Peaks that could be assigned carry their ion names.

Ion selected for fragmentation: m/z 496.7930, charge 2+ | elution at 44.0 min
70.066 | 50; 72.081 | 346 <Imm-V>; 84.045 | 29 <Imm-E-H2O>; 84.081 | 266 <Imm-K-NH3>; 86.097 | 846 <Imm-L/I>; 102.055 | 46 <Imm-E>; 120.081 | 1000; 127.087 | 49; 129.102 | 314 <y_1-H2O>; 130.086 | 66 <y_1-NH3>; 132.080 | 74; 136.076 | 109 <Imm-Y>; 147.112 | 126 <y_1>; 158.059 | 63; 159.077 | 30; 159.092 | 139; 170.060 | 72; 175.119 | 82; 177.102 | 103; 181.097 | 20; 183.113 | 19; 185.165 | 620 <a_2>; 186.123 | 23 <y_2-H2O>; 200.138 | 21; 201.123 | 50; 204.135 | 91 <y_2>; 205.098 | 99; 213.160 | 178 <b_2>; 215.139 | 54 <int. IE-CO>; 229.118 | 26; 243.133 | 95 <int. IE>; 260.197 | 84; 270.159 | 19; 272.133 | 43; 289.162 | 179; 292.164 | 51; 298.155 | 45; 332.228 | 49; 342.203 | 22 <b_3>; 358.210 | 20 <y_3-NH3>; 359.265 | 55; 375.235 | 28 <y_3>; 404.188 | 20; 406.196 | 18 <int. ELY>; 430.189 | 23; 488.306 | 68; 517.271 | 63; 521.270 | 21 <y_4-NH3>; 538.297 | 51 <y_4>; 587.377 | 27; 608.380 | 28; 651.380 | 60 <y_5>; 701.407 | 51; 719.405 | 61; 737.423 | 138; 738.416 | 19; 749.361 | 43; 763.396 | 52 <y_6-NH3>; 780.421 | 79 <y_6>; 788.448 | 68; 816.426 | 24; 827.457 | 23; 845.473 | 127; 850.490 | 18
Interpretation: VIELYK(+43.01)GK (moderate, 75%)
Precursor neutral mass: 991.571 Da

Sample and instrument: This sample is of Dreissena polymorpha origin. Cleavage enzyme: trypsin. Spectra from Q Exactive.